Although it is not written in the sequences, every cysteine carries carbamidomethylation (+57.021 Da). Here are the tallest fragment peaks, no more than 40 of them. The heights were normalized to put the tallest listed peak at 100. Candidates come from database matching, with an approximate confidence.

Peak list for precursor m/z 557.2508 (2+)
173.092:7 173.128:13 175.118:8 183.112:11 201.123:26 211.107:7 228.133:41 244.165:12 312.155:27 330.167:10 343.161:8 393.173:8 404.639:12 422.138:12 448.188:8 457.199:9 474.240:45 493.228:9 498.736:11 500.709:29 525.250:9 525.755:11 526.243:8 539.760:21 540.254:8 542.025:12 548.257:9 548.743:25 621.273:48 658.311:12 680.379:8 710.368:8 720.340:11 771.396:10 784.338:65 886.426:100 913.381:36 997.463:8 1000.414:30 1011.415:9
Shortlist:
* LSEYM[+15.9949]GNAGR (0.99)
Mods: oxidation on M5; Elemental formula: C45H72N14O17S; Mass error: -4.5 ppm; Intensity explained: 56%; Backbone bonds with an ion: 6 of 9; Organism: Homo sapiens; Stretches of unproven order: G6-G9
Peaks accounted for: 173.128 -> a2; 175.118 -> y1; 183.112 -> b2-H2O; 201.123 -> b2; 312.155 -> b3-H2O; 330.167 -> b3; 448.188 -> y8-H2O++; 457.199 -> y8++; 474.240 -> y5; 493.228 -> b4; 500.709 -> y9++; 525.250 -> parent-CH4SO++; 525.755 -> parent-CH4SO++ isotope; 548.743 -> parent-NH3++; 621.273 -> y6; 720.340 -> y7-CH4SO; 784.338 -> y7; 913.381 -> y8; 1000.414 -> y9

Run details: The sample analysed here came from Homo sapiens. Fragmentation technique: HCD.